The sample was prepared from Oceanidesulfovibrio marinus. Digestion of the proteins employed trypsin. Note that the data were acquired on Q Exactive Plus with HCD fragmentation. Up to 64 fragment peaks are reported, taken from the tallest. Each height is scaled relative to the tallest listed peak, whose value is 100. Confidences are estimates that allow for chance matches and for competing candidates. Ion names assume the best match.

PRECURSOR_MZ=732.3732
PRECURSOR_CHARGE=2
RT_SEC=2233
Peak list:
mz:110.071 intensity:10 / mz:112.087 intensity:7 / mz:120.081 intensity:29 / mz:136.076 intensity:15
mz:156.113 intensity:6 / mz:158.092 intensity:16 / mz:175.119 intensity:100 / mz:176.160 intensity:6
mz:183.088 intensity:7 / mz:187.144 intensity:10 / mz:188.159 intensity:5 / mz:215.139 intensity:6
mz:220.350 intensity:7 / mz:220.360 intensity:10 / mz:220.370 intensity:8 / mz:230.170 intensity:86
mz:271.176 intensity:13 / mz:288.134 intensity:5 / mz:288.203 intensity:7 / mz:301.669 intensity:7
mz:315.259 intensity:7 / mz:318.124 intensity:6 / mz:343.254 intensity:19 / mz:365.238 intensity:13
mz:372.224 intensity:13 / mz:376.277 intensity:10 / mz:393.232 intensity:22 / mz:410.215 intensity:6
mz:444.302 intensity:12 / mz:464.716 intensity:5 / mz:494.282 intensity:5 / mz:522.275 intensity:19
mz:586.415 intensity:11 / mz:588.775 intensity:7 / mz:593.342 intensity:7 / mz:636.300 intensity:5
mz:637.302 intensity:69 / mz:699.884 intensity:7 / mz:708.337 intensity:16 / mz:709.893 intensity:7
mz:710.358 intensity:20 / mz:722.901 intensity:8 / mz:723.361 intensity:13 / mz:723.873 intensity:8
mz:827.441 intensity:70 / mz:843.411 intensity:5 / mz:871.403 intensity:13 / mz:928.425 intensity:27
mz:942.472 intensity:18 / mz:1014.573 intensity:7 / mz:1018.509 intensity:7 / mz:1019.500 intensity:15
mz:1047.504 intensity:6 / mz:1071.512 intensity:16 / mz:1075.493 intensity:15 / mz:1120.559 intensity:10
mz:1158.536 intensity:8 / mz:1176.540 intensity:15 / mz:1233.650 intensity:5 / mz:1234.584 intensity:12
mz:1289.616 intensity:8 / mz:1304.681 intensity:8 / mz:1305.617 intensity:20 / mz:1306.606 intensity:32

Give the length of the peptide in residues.
10 residues in total.

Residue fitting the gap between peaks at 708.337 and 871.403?
Spacing 163.066 -> tyrosine (Y), residue mass 163.063.

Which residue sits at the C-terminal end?
That is arginine (R).

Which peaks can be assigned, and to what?
112.087,R-NH3 immonium
120.081,F immonium
136.076,Y immonium
158.092,y1-NH3
175.119,y1
187.144,int. TL-CO
215.139,int. TL
230.170,whole tag
271.176,y2-NH3
288.203,y2
365.238,a1
372.224,y3-NH3
393.232,b1
494.282,a2
522.275,b2
593.342,y5
637.302,b3
708.337,b4
723.361,prec-H2O²⁺
827.441,y7
843.411,a5
871.403,b5
928.425,b6
942.472,y8
1047.504,a7
1071.512,y9
1075.493,b7
1158.536,b8-H2O
1176.540,b8
1289.616,b9

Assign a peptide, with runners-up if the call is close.
1. [TMT6plex]-YEDAYGFTLR (0.99)

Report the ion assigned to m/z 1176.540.
m/z 1176.540: b8, the first 8 residues (YEDAYGFT), charge 1+.

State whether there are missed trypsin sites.
Zero.

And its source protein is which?
Phosphate acetyltransferase (E8L03_10970, A0ABX6NIH9), residues 68 to 77; number of other genes with the same peptide: 1.

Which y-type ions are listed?
y1, y2, y5, y7, y8 and y9.